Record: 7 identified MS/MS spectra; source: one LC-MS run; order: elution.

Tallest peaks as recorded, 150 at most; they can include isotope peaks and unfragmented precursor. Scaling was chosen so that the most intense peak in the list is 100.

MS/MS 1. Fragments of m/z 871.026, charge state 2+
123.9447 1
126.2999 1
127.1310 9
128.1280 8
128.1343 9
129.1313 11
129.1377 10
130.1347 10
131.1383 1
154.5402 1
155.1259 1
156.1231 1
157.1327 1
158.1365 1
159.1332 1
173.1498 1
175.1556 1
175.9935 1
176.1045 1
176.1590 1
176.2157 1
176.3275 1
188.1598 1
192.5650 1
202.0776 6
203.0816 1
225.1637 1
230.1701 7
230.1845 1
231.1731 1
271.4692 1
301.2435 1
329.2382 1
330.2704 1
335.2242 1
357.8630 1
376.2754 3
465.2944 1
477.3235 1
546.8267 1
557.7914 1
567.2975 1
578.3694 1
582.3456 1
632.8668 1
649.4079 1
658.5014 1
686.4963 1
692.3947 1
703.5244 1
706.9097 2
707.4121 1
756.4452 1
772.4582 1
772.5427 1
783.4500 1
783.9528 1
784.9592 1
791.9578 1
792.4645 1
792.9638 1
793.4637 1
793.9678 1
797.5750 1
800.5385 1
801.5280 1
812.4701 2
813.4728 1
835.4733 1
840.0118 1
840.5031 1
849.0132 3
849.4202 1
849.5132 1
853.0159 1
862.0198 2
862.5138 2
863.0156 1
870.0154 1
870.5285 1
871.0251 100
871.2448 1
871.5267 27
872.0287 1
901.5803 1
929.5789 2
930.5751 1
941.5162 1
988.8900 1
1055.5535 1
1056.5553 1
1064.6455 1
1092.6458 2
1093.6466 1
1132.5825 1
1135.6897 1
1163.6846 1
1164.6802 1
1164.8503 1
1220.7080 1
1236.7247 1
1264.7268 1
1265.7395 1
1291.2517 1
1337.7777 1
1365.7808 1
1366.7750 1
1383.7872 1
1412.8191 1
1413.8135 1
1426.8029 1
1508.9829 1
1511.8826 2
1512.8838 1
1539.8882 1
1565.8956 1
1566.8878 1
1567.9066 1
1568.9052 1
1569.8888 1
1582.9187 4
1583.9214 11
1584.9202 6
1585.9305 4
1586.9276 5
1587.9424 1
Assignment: [TMT6plex]-VK[TMT6plex]NEYATTK[TMT6plex], near certain
Fragment ions: 376.28 -> y1, 477.32 -> y2, 578.37 -> y3, 649.41 -> y4, 812.47 -> y5, 941.52 -> y6, 1055.55 -> y7, 1412.82 -> y8, 706.91 -> y8(2+), 329.24 -> b1, 686.50 -> b2, 800.54 -> b3, 929.58 -> b4, 465.29 -> b4(2+), 1092.65 -> b5, 546.83 -> b5(2+), 1163.68 -> b6, 582.35 -> b6(2+), 1264.73 -> b7, 632.87 -> b7(2+), 1365.78 -> b8, 301.24 -> a1, 658.50 -> a2, 772.54 -> a3, 901.58 -> a4, 1064.65 -> a5, 1135.69 -> a6, 1337.78 -> a8, 862.02 -> precursor-H2O(2+), 871.03 -> precursor(2+), 230.17 -> tag ion, 127.13 -> tag reporter, 128.13 -> tag reporter, 128.13 -> tag reporter, 129.13 -> tag reporter, 129.14 -> tag reporter, 130.13 -> tag reporter, 131.14 -> tag reporter, 231.17 -> tag ion+i, 707.41 -> y8(2+)+i, 813.47 -> y5+i, 862.51 -> precursor-H2O(2+)+i, 863.02 -> precursor-H2O(2+)+2i, 871.53 -> precursor(2+)+i, 872.03 -> precursor(2+)+2i, 930.58 -> b4+i, 1056.56 -> y7+i, 1093.65 -> b5+i, 1164.68 -> b6+i, 1265.74 -> b7+i, 1366.78 -> b8+i, 1413.81 -> y8+i

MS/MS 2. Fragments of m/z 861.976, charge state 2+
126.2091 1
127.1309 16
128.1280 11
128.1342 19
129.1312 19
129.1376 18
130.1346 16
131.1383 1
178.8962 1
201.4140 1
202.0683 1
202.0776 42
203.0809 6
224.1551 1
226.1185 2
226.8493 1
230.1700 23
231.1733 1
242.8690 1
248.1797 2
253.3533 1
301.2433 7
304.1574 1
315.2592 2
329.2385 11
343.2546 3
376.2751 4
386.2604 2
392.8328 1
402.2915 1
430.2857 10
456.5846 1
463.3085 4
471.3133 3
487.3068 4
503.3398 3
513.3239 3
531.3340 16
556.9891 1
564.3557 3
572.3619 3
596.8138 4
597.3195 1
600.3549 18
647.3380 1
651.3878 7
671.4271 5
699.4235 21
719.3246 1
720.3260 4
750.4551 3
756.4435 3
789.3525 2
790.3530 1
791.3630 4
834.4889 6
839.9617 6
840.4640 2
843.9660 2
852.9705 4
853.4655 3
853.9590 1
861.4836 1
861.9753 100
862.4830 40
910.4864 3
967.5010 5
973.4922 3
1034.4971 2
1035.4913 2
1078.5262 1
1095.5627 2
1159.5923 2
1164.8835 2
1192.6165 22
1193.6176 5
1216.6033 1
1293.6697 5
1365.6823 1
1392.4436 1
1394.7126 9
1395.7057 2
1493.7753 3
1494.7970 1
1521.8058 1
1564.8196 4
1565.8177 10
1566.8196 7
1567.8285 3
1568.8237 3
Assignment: [TMT6plex]-VTTPQGC[Carbamidomethyl]VSTSK[TMT6plex], near certain
Fragment ions: 376.28 -> y1, 463.31 -> y2, 564.36 -> y3, 651.39 -> y4, 750.46 -> y5, 910.49 -> y6, 967.50 -> y7, 1095.56 -> y8, 1192.62 -> y9, 596.81 -> y9(2+), 1293.67 -> y10, 647.34 -> y10(2+), 1394.71 -> y11, 329.24 -> b1, 430.29 -> b2, 531.33 -> b3, 756.44 -> b5, 973.49 -> b7, 1159.59 -> b9, 513.32 -> b3-H2O, 301.24 -> a1, 402.29 -> a2, 503.34 -> a3, 852.97 -> precursor-H2O(2+), 861.98 -> precursor(2+), 226.12 -> int(PQ), 230.17 -> tag ion, 127.13 -> tag reporter, 128.13 -> tag reporter, 128.13 -> tag reporter, 129.13 -> tag reporter, 129.14 -> tag reporter, 130.13 -> tag reporter, 131.14 -> tag reporter, 231.17 -> tag ion+i, 597.32 -> y9(2+)+i, 853.47 -> precursor-H2O(2+)+i, 862.48 -> precursor(2+)+i, 1193.62 -> y9+i, 1395.71 -> y11+i

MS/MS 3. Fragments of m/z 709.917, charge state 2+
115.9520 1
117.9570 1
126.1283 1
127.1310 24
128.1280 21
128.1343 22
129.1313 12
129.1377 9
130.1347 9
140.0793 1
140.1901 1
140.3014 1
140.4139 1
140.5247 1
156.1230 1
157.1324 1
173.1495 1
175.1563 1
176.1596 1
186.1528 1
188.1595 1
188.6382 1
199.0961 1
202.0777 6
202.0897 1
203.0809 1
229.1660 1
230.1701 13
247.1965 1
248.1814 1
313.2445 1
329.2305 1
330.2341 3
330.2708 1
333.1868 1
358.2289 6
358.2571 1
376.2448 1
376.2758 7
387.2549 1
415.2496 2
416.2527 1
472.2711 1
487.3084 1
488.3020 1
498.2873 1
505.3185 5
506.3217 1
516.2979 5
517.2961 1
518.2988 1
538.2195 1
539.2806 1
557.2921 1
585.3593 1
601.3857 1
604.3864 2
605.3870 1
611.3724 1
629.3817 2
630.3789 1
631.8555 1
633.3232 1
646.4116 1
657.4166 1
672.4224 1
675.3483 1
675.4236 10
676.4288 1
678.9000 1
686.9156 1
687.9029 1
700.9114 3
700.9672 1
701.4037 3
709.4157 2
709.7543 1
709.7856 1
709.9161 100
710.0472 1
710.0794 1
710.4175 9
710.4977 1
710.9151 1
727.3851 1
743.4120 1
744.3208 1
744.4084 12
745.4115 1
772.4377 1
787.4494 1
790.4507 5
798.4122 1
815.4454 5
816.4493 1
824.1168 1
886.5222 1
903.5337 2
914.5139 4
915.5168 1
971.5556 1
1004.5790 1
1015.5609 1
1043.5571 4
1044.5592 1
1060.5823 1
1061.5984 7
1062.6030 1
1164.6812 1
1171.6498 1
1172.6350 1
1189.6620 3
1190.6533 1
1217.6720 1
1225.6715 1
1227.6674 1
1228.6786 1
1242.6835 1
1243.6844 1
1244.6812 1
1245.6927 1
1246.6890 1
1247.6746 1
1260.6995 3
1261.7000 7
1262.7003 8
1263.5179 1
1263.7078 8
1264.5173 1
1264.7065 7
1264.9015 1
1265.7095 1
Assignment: [TMT6plex]-QGTIDAVEK[TMT6plex], near certain
Fragment ions: 376.28 -> y1, 505.32 -> y2, 604.39 -> y3, 675.42 -> y4, 790.45 -> y5, 903.53 -> y6, 1004.58 -> y7, 1061.60 -> y8, 358.23 -> b1, 415.25 -> b2, 516.30 -> b3, 629.38 -> b4, 744.41 -> b5, 815.45 -> b6, 914.51 -> b7, 1043.56 -> b8, 487.31 -> y2-H2O, 657.42 -> y4-H2O, 772.44 -> y5-H2O, 498.29 -> b3-H2O, 611.37 -> b4-H2O, 727.39 -> b5-NH3, 798.41 -> b6-NH3, 330.23 -> a1, 387.25 -> a2, 488.30 -> a3, 601.39 -> a4, 787.45 -> a6, 886.52 -> a7, 1015.56 -> a8, 700.91 -> precursor-H2O(2+), 701.40 -> precursor-NH3(2+), 709.92 -> precursor(2+), 230.17 -> tag ion, 126.13 -> tag reporter, 127.13 -> tag reporter, 128.13 -> tag reporter, 128.13 -> tag reporter, 129.13 -> tag reporter, 129.14 -> tag reporter, 130.13 -> tag reporter, 416.25 -> b2+i, 506.32 -> y2+i, 517.30 -> b3+i, 605.39 -> y3+i, 676.43 -> y4+i, 710.42 -> precursor(2+)+i, 710.92 -> precursor(2+)+2i, 745.41 -> b5+i, 816.45 -> b6+i, 915.52 -> b7+i, 1044.56 -> b8+i, 1062.60 -> y8+i

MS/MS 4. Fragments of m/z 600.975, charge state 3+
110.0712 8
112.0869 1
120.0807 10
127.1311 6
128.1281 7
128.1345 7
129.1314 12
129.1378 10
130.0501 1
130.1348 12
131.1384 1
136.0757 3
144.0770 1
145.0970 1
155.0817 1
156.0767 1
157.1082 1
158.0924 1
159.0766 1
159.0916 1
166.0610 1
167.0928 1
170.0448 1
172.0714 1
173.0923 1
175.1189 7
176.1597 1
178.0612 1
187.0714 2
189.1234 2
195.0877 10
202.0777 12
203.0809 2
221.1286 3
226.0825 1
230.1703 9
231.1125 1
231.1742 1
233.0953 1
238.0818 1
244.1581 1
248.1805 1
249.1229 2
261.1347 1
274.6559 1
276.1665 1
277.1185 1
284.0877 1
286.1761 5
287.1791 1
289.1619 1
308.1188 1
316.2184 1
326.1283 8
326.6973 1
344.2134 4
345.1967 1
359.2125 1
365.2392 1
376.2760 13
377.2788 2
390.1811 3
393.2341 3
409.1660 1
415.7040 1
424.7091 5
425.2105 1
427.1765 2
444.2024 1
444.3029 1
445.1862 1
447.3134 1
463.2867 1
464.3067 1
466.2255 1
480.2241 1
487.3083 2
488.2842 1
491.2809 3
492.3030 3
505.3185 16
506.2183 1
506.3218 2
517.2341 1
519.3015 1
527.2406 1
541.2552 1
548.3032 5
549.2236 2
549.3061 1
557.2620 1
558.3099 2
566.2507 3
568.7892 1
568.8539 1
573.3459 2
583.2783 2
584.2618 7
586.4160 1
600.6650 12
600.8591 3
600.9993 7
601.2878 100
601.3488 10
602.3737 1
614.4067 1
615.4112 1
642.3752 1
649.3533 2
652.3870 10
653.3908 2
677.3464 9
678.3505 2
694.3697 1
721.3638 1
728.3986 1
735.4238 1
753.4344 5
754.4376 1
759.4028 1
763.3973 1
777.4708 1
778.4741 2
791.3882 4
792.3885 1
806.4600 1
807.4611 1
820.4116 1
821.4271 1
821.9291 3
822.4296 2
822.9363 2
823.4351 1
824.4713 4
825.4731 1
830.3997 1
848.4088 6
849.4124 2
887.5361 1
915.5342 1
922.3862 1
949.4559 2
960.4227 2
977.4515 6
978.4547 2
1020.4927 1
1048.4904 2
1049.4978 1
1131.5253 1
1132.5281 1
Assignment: [TMT6plex]-NFGENGEATFEK[TMT6plex], near certain
Fragment ions: 376.28 -> y1, 505.32 -> y2, 652.39 -> y3, 326.70 -> y3(2+), 753.43 -> y4, 824.47 -> y5, 344.21 -> b1, 491.28 -> b2, 548.30 -> b3, 677.35 -> b4, 791.39 -> b5, 848.41 -> b6, 977.45 -> b7, 1048.49 -> b8, 487.31 -> y2-H2O, 244.16 -> y2-H2O(2+), 735.42 -> y4-H2O, 806.46 -> y5-H2O, 830.40 -> b6-H2O, 960.42 -> b7-NH3, 1131.53 -> b9-H2O, 316.22 -> a1, 463.29 -> a2, 649.35 -> a4, 763.40 -> a5, 820.41 -> a6, 949.46 -> a7, 1020.49 -> a8, 144.08 -> int(NG-CO), 145.10 -> int(AT-CO), 155.08 -> int(AT-H2O), 159.08 -> int(GE-CO), 172.07 -> int(NG), 173.09 -> int(AT), 187.07 -> int(GE), 221.13 -> int(TF-CO), 231.11 -> int(TF-H2O), 249.12 -> int(TF), 277.12 -> int(FE), 120.08 -> imm F, 230.17 -> tag ion, 127.13 -> tag reporter, 128.13 -> tag reporter, 128.13 -> tag reporter, 129.13 -> tag reporter, 129.14 -> tag reporter, 130.13 -> tag reporter, 131.14 -> tag reporter, 231.17 -> tag ion+i, 377.28 -> y1+i, 506.32 -> y2+i, 549.31 -> b3+i, 653.39 -> y3+i, 678.35 -> b4+i, 754.44 -> y4+i, 792.39 -> b5+i, 807.46 -> y5-H2O+i, 825.47 -> y5+i, 849.41 -> b6+i, 978.45 -> b7+i, 1049.50 -> b8+i, 1132.53 -> b9-H2O+i

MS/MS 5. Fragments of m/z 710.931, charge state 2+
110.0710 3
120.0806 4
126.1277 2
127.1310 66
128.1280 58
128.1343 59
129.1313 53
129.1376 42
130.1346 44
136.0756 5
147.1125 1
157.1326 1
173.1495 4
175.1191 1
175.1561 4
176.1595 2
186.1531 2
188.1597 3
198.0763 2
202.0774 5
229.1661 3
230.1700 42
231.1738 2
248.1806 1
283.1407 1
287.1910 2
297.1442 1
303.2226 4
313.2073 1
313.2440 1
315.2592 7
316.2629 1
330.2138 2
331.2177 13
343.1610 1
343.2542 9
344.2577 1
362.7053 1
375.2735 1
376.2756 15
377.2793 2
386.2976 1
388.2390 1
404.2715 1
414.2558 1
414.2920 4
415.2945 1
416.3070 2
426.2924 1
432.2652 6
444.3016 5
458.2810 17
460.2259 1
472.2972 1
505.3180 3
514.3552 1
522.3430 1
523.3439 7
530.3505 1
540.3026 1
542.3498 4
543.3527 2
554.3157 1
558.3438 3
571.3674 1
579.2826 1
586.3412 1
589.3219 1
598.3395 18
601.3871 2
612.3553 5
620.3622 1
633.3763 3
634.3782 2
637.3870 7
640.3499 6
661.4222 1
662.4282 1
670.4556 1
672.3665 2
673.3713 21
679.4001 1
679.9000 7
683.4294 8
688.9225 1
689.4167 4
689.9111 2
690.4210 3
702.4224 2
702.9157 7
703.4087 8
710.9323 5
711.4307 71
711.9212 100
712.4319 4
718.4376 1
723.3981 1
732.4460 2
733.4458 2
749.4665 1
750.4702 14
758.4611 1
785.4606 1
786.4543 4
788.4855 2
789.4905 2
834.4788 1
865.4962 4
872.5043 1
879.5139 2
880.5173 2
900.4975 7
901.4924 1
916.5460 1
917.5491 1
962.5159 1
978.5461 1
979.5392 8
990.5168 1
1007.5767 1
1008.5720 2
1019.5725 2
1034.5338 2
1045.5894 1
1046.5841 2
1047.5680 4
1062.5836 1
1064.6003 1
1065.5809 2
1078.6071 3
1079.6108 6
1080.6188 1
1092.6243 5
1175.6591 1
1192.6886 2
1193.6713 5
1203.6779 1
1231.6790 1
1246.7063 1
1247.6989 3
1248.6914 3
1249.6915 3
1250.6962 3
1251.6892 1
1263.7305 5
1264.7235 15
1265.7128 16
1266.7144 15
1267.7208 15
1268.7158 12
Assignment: [TMT6plex]-IAQFVQEK[TMT6plex], near certain
Fragment ions: 376.28 -> y1, 505.32 -> y2, 633.38 -> y3, 732.45 -> y4, 879.51 -> y5, 1007.58 -> y6, 1078.61 -> y7, 343.25 -> b1, 414.29 -> b2, 542.35 -> b3, 689.42 -> b4, 788.49 -> b5, 916.55 -> b6, 1045.59 -> b7, 315.26 -> a1, 386.30 -> a2, 514.36 -> a3, 661.42 -> a4, 702.42 -> precursor-NH3(2+), 710.93 -> precursor(2+), 120.08 -> imm F, 230.17 -> tag ion, 126.13 -> tag reporter, 127.13 -> tag reporter, 128.13 -> tag reporter, 128.13 -> tag reporter, 129.13 -> tag reporter, 129.14 -> tag reporter, 130.13 -> tag reporter, 231.17 -> tag ion+i, 316.26 -> a1+i, 344.26 -> b1+i, 377.28 -> y1+i, 415.29 -> b2+i, 543.35 -> b3+i, 634.38 -> y3+i, 662.43 -> a4+i, 690.42 -> b4+i

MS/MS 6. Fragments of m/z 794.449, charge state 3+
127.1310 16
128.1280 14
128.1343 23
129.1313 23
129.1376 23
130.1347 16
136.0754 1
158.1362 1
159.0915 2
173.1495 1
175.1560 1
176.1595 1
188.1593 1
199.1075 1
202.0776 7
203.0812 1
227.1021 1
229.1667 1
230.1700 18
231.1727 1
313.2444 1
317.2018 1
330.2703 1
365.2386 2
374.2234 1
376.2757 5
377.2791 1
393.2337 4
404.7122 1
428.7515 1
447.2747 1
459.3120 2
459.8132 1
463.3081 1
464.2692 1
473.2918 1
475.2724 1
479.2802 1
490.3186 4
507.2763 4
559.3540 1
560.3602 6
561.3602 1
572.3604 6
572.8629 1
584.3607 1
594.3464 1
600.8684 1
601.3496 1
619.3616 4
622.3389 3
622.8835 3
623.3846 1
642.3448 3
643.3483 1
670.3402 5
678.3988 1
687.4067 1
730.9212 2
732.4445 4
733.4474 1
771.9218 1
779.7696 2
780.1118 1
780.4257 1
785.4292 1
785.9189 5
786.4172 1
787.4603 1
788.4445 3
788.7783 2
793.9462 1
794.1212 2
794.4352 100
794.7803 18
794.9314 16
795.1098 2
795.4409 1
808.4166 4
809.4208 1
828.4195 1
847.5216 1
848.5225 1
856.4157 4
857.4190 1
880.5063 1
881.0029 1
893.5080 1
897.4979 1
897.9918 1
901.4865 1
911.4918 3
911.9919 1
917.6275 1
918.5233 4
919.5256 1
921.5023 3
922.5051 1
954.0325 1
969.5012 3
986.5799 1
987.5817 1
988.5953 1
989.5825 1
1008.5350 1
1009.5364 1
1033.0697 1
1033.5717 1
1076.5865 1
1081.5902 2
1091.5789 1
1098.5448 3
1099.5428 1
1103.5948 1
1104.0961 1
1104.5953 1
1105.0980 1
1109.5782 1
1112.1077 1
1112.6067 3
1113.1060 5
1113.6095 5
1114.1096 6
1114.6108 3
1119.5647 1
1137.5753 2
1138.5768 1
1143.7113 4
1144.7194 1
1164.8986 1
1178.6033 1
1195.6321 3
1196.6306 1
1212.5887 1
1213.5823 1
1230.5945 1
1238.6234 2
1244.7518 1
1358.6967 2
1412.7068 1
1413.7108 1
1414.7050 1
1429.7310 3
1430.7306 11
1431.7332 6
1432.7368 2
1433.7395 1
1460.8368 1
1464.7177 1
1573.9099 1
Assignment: [TMT6plex]-SGTFWLSETPEK[TMT6plex]PSK[TMT6plex], near certain
Fragment ions: 376.28 -> y1, 463.31 -> y2, 560.36 -> y3, 459.31 -> y4(2+), 1143.71 -> y6, 572.36 -> y6(2+), 1244.75 -> y7, 622.88 -> y7(2+), 687.41 -> y8(2+), 1460.84 -> y9, 730.92 -> y9(2+), 1573.91 -> y10, 787.46 -> y10(2+), 880.51 -> y11(2+), 954.03 -> y12(2+), 1033.07 -> y14(2+), 317.20 -> b1, 374.22 -> b2, 475.27 -> b3, 622.34 -> b4, 808.42 -> b5, 921.50 -> b6, 1008.54 -> b7, 1137.58 -> b8, 1238.62 -> b9, 1464.72 -> b11, 911.49 -> b12(2+), 678.40 -> y8-H2O(2+), 1119.56 -> b8-H2O, 447.27 -> a3, 594.35 -> a4, 780.43 -> a5, 893.51 -> a6, 1109.58 -> a8, 788.44 -> precursor-H2O(3+), 584.36 -> int(PEK[TMT6plex]), 159.09 -> imm W, 230.17 -> tag ion, 127.13 -> tag reporter, 128.13 -> tag reporter, 128.13 -> tag reporter, 129.13 -> tag reporter, 129.14 -> tag reporter, 130.13 -> tag reporter, 231.17 -> tag ion+i, 377.28 -> y1+i, 459.81 -> y4(2+)+i, 561.36 -> y3+i, 572.86 -> y6(2+)+i, 623.38 -> y7(2+)+i, 788.78 -> precursor-H2O(3+)+i, 809.42 -> b5+i, 881.00 -> y11(2+)+i, 911.99 -> b12(2+)+i, 922.51 -> b6+i, 1009.54 -> b7+i, 1033.57 -> y14(2+)+i, 1138.58 -> b8+i, 1144.72 -> y6+i

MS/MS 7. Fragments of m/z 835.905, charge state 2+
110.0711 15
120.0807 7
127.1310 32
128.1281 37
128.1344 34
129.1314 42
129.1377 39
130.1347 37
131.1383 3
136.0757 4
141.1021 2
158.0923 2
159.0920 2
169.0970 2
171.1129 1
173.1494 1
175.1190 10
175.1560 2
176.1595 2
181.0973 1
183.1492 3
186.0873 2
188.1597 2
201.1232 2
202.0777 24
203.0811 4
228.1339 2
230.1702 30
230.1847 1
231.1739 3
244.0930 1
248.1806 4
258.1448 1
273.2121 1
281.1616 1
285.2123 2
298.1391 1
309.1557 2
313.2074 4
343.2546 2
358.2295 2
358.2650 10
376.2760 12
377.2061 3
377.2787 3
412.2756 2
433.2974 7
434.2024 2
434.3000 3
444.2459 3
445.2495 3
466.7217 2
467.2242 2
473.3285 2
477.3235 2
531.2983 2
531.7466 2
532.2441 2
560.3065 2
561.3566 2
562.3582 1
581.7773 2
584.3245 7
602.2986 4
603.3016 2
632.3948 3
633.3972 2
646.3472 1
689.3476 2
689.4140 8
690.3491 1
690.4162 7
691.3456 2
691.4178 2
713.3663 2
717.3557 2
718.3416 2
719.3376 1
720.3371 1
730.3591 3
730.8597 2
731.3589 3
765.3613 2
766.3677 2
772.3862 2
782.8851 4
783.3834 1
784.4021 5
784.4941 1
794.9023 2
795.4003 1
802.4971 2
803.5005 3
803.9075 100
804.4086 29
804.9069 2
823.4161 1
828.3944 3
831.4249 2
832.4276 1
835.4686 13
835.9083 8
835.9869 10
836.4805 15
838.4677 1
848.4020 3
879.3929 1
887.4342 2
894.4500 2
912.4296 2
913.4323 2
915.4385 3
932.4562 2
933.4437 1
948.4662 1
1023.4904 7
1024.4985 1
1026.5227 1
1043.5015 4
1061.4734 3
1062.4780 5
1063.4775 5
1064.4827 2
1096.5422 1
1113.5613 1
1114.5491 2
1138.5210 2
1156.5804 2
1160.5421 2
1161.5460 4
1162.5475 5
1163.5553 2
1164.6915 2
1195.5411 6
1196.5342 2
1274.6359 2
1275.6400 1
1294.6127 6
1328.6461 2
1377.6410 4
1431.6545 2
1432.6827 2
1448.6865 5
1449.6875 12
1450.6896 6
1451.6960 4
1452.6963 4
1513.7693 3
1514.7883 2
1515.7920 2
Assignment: [TMT6plex]-M[Oxidation]VGDEAMQLFER, very likely
Fragment ions: 175.12 -> y1, 823.42 -> y6, 894.45 -> y7, 1023.49 -> y8, 1138.52 -> y9, 1195.54 -> y10, 1294.61 -> y11, 377.21 -> b1, 848.40 -> b6, 158.09 -> y1-NH3, 434.20 -> y3-NH3, 412.28 -> b2-CH4SO, 584.32 -> b4-CH4SO, 713.37 -> b5-CH4SO, 784.40 -> b6-CH4SO, 915.44 -> b7-CH4SO, 1043.50 -> b8-CH4SO, 1156.58 -> b9-CH4SO, 803.91 -> precursor-CH4SO(2+), 835.91 -> precursor(2+), 120.08 -> imm F, 230.17 -> tag ion, 127.13 -> tag reporter, 128.13 -> tag reporter, 128.13 -> tag reporter, 129.13 -> tag reporter, 129.14 -> tag reporter, 130.13 -> tag reporter, 131.14 -> tag reporter, 231.17 -> tag ion+i, 804.41 -> precursor-CH4SO(2+)+i, 804.91 -> precursor-CH4SO(2+)+2i, 1024.50 -> y8+i, 1196.53 -> y10+i

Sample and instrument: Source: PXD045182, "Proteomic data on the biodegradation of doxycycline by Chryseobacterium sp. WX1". The sample was prepared from Chryseobacterium sp. P567. Recorded for this sample: strain: WX1; material: cells; time: 24 h; medium: doxycycline degradation medium. Digested with trypsin. MS2 spectra: HCD, acquired on Orbitrap Exploris 480.